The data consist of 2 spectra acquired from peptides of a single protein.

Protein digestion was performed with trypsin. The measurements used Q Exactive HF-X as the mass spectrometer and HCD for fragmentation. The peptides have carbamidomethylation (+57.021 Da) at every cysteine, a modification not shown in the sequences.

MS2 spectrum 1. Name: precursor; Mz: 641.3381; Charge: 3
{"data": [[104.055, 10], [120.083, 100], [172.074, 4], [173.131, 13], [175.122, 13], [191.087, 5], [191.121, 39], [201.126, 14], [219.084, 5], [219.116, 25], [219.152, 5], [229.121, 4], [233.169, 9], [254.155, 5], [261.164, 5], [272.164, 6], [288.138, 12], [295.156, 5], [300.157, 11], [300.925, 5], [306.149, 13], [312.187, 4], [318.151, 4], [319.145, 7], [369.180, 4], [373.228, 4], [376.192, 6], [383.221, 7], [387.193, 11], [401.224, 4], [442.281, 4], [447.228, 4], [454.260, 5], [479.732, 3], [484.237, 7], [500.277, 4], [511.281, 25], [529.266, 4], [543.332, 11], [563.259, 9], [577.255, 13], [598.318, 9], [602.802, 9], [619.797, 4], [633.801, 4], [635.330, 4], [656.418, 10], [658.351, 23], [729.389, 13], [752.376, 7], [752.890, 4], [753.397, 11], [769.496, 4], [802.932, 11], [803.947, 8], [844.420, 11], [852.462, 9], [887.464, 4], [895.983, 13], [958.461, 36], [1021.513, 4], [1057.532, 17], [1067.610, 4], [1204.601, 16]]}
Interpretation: FASLADIFVNDAFGAAHR
Assignment confidence: probable, 90%
Peaks accounted for: y1 +R (175.122); y2 +H (312.187); y3 +A (383.221); y4 +A (454.260); y5 +G (511.281); y6 +F (658.351); y7 +A (729.389); y8 +D (844.420); y9 +N (958.461); y9++ (479.732); y10 +V (1057.532); y10++ (529.266); y11 +F (1204.601); y11++ (602.802); y14++ +ADI (752.376); b2 +FA (219.116); b3 +S (306.149); y2-NH3 (295.156); b3-H2O (288.138); b4-H2O (401.224); a2 (191.121); precursor-H2O+++ (635.330); internal SL-CO (173.131); internal SL (201.126); internal DI (229.121); internal IF-CO (233.169); internal ASL-H2O (254.155); internal IF (261.164); internal ASL (272.164); internal LAD (300.157); internal DIF (376.192); internal SLAD (387.193); internal ADIF (447.228); Imm-F (120.083)

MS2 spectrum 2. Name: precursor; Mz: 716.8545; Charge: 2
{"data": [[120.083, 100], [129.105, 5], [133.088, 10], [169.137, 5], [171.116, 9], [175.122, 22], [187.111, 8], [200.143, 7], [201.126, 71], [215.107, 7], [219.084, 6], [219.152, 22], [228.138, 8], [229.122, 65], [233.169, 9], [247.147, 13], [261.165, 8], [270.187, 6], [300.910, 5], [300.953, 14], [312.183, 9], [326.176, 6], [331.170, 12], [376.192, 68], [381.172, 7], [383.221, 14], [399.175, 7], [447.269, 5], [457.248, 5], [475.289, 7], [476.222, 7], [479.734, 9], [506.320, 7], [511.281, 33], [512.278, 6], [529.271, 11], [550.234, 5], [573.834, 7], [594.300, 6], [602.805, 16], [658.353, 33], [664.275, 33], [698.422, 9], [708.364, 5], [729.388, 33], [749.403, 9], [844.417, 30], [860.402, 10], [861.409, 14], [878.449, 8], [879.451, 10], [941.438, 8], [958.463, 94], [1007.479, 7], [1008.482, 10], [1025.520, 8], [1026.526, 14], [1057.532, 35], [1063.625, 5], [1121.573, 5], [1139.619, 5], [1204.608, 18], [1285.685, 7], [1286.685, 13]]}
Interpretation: DIFVNDAFGAAHR
Assignment confidence: probable, 90%
Peaks accounted for: y1 +R (175.122); y2 +H (312.183); y3 +A (383.221); y5 +GA (511.281); y6 +F (658.353); y7 +A (729.388); y8 +D (844.417); y9 +N (958.463); y9++ (479.734); y10 +V (1057.532); y10++ (529.271); y11 +F (1204.608); y11++ (602.805); b2 +DI (229.122); b3 +F (376.192); y9-NH3 (941.438); b4-H2O (457.248); a2 (201.126); internal FV-CO (219.152); internal IF-CO (233.169); internal FV (247.147); internal IF (261.165); internal FVND (476.222); Imm-F (120.083)

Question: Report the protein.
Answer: Phosphoglycerate kinase (pgk, A0A1D2KJJ8, Brochothrix thermosphacta).

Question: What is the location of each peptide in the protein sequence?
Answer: FASLADIFVNDAFGAAHR (134-151), DIFVNDAFGAAHR (139-151).

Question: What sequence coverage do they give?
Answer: They account for 18 of the protein's 393 residues (5%).